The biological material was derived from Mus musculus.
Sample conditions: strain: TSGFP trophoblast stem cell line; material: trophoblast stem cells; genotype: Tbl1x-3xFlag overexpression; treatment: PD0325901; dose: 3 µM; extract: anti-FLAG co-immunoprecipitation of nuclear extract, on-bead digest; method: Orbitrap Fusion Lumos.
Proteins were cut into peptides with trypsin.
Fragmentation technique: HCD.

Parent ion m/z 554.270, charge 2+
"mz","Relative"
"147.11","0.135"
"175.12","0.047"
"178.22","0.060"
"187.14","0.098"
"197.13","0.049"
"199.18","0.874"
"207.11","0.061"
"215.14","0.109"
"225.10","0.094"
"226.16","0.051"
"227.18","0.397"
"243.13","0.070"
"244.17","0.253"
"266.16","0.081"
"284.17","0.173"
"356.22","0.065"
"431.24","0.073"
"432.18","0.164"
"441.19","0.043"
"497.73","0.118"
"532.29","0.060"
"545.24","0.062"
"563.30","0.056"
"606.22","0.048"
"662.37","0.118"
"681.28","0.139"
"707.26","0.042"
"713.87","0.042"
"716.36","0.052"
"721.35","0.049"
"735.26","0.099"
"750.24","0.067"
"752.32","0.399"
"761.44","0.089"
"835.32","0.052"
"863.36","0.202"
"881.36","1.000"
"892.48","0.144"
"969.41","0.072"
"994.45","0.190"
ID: LLEAC(mmts)TFHK
Probability correct: 99%
Monoisotopic mass: 1106.5253 Da
Share of listed intensity explained: 72%
Cleavages seen: 8 of 8
Neutral mass: 1106.525 Da
Interpreted peaks: 881.36 -> y7, 199.18 -> a2, 752.32 -> y6, 227.18 -> b2, 863.36 -> y7-H2O, 994.45 -> y8, 284.17 -> y2, 432.18 -> y7-H2O++, 681.28 -> y5, 147.11 -> y1, 497.73 -> y8++, 215.14 -> internal LE-CO, 266.16 -> y2-H2O, 431.24 -> y3, 243.13 -> internal LE, 356.22 -> b3, 532.29 -> y4, 441.19 -> y7++